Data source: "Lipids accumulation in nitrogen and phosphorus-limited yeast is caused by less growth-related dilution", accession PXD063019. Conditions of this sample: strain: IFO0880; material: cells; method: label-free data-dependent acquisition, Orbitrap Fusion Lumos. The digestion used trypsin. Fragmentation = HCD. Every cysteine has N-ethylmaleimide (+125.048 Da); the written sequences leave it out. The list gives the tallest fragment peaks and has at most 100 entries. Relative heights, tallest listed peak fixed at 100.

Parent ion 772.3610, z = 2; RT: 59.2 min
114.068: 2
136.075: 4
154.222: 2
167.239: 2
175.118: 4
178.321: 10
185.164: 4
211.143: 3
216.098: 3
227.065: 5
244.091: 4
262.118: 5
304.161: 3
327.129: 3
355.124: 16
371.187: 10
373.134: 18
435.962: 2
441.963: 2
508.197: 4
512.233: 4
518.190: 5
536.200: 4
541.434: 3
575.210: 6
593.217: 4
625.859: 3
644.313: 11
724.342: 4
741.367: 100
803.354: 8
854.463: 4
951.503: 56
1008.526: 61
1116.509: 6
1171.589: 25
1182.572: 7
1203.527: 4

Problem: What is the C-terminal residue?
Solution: R, that is, arginine.

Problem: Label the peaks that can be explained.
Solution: imm. Y = 136.075, y1 = 175.118, internal-PL = 211.143, internal-DQ-28 = 216.098, b2-18 = 227.065, internal-DQ = 244.091, y2 = 304.161, b3-18 = 355.124, y6^2 = 371.187, b3 = 373.134, b4-18 = 518.190, b4 = 536.200, b5-18 = 575.210, b5 = 593.217, y5 = 644.313, y6-17 = 724.342, y6 = 741.367, b7 = 803.354, y8 = 951.503, y9 = 1008.526, y10 = 1171.589

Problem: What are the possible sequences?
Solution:
1. EDQYGPLPPGWER (high, 99%)

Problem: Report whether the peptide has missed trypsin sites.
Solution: No site was missed.

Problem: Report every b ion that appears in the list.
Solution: b3, b4, b5 and b7.